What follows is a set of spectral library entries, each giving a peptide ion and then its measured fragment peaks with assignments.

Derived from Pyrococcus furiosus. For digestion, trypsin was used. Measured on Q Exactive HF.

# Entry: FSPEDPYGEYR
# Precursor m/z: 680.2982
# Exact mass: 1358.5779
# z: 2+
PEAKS
1125.485:145 [y9]  1028.432:64 [y8]  899.390:162 [y7]  784.363:999 [y6]  738.567:35  589.528:37  563.247:81 [y9²⁺]  507.435:46  356.158:51  342.131:350 [internal-PED]
338.184:158 [y2]  274.353:33  227.104:189 [internal-PE]  207.110:267 [a2]  206.592:555  199.108:243 [internal-PE-CO]  175.119:54 [y1]  162.093:48  136.076:54 [imm. Y]  129.103:38
125.671:30  120.081:279 [imm. F]  110.071:41
Certainty: 0.99

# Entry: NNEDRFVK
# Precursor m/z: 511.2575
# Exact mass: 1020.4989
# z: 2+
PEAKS
959.814:52  918.443:57  907.447:63 [y7]  875.379:69  793.418:221 [y6]  775.408:58 [y6-H2O]  664.380:97 [y5]  549.343:93 [y4]  467.352:69  399.827:76
397.837:46  393.892:212  303.593:43  299.904:79  267.935:53  229.094:67 [b2]  222.371:44  212.066:123 [b2-NH3]  205.674:999  184.072:109
160.910:46  147.113:402 [y1]  133.160:41  130.087:357 [y1-NH3]  129.102:265 [y1-H2O]  120.081:178 [imm. F]
Certainty: 0.99